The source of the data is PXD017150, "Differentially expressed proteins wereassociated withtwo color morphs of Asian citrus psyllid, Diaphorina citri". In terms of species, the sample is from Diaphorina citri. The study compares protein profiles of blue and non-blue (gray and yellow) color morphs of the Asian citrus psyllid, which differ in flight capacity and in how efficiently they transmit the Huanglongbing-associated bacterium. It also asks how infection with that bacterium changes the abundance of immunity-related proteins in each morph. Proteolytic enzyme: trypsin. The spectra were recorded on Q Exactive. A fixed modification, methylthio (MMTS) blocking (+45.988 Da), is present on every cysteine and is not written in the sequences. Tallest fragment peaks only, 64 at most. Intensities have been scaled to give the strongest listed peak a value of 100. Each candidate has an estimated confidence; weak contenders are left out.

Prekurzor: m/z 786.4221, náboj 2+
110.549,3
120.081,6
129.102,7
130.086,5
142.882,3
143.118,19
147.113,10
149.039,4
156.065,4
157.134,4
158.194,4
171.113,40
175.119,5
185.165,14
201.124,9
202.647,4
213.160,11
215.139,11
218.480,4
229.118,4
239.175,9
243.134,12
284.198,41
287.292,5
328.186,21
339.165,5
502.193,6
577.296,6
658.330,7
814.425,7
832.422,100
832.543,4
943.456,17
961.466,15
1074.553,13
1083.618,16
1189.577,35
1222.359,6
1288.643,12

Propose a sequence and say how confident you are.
{"AVLVDLEPGTMDAIK": "very high"}

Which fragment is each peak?
832.422 → y8
284.198 → b3
171.113 → b2
1189.577 → y11
328.186 → int LVD
143.118 → a2
943.456 → y9-H2O
961.466 → y9
185.165 → int VL-CO
1074.553 → y10
243.134 → int LE
1288.643 → y12
213.160 → int VL
215.139 → int LE-CO
147.113 → y1
201.124 → int DL-CO
129.102 → y1-H2O
577.296 → y5
502.193 → int PGTMD
130.086 → y1-NH3
229.118 → int DL

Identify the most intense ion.
m/z 832.422 is due to y8, that is, the last 8 residues (PGTMDAIK), charge 1+.

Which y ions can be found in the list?
y1, y5, y8, y9, y10, y11 and y12.

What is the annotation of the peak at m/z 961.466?
m/z 961.466 corresponds to y9, i.e. the last 9 residues (EPGTMDAIK), charge 1+.